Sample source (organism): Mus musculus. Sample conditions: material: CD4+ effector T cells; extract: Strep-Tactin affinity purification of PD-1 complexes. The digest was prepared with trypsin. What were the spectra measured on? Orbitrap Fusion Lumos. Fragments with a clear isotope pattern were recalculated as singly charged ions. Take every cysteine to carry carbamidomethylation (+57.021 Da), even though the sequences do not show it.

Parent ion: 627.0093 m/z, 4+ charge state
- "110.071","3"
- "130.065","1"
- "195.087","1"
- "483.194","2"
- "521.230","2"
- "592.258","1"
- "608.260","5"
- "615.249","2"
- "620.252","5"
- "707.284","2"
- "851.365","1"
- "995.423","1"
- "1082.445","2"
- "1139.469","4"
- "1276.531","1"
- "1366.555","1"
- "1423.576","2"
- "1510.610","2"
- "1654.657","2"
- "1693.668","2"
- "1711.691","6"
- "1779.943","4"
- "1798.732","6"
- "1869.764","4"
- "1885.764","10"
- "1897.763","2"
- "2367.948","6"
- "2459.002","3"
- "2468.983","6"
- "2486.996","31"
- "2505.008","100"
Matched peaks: 110.07 = immonium H, 195.09 = b2, 483.19 = b6, 521.23 = y5, 592.26 = a7, 608.26 = y6, 615.25 = b13++, 620.25 = b7, 707.28 = b8, 851.37 = y8, 995.42 = y10, 1082.45 = y11, 1139.47 = y12, 1276.53 = y13, 1366.56 = b14, 1423.58 = b15, 1510.61 = b16, 1654.66 = b18, 1693.67 = b19-H2O, 1711.69 = b19, 1798.73 = y18, 1869.76 = a20, 1885.76 = y19, 1897.76 = b20, 2367.95 = y25, 2505.01 = p
Plausible peptides:
1. HGSGSGHSSSYGQHGSGSGWSSSS(fo)GR, probability 30%
2. HGSGSGHSSSYGQHGSGSGWSS(fo)SSGR, probability 30%
3. HGSGSGHSSSYGQHGSGSGWSSS(fo)SGR, probability 30%
The peaks do not settle the modification site.
Organism: Homo sapiens | Neutral mass: 2504.008 Da